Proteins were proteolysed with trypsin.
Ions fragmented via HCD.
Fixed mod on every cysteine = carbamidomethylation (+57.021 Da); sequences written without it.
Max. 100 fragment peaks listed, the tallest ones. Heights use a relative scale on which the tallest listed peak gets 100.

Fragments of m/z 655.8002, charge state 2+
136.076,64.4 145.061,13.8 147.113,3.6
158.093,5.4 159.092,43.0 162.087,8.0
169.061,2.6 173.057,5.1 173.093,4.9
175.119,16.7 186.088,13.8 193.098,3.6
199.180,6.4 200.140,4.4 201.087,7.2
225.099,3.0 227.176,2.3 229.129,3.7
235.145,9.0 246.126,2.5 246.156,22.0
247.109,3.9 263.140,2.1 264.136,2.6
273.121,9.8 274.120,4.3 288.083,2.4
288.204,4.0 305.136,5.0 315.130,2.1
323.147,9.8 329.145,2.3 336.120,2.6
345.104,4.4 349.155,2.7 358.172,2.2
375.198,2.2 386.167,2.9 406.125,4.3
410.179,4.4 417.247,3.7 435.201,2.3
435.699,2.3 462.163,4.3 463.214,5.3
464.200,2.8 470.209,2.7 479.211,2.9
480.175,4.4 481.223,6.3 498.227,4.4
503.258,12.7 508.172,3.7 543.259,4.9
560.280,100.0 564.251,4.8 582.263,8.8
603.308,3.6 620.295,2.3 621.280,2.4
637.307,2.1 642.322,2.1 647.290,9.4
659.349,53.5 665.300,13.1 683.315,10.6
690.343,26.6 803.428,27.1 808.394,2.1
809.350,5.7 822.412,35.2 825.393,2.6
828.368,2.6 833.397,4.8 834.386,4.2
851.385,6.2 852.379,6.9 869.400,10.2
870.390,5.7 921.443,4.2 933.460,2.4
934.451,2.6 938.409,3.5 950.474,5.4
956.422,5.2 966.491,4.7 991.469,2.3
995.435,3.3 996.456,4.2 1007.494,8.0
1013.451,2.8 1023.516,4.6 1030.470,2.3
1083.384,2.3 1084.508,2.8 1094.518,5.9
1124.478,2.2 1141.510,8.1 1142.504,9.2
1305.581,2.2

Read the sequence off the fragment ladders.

From precursor m/z 655.8002 and charge 2+, the neutral mass comes to 1309.586 Da.

Reading from the C-terminal end, the y series starts at water plus a proton (19.018):
y1 175.119: +156.101 = R
y2 288.204: +113.085 = L/I
y3 417.247: +129.043 = E
y? 603.308: +186.061 = a gap that fits W, or A + D, or E + G (order open)
y? 690.343: +87.035 = S
y? 803.428: +113.085 = L/I
y? 966.491: +163.063 = Y
y? 1023.516: +57.025 = G
The gap from the last y ion to the whole peptide (MH+) is 287.08, which corresponds to a gap of unknown composition

We read the b series from the N-terminus, starting from a proton (1.007):
b2 173.057: +172.050 = a gap that fits D + G (order open)
b3 288.083: +115.026 = D
b4 345.104: +57.021 = G
b5 508.172: +163.068 = Y

Putting the steps together: (172.050 Da)DGYLS(186.061 Da)ELR. This is not a full sequence. Any L could be I.

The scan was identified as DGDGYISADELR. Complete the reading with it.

172.050: DG, 172.048 by calculation
186.061: AD, 186.064 by calculation
The whole peptide comes to 1309.579 Da, against 1309.586 measured.

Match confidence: 0.99
Identified fragments: y1 = 175.119, y2 = 288.204, y3 = 417.247, y5 = 603.308, y6 = 690.343, y7 = 803.428, y8 = 966.491, y9 = 1023.516, b2 = 173.057, b3 = 288.083, b4 = 345.104, b5 = 508.172, y1-NH3 = 158.093, y9-H2O 2+ = 503.258, a2 = 145.061, a5 = 480.175, prec-NH3 2+ = 647.290, DGY internal = 336.120, imm Y = 136.076
Further peaks fit a co-eluting peptide: NAHSATTWSGQYVGGAEAR, 3+, precursor 654.98. Ions: b2 = 186.088, y2 = 246.156, b3 = 323.147, y3 = 375.198, b4 = 410.179, y6 = 560.280, b6 = 582.263, y7 = 659.349, b7 = 683.315, y8 = 822.412, y9 = 950.474, b9 = 956.422, y10 = 1007.494, b10 = 1013.451, b11 = 1141.510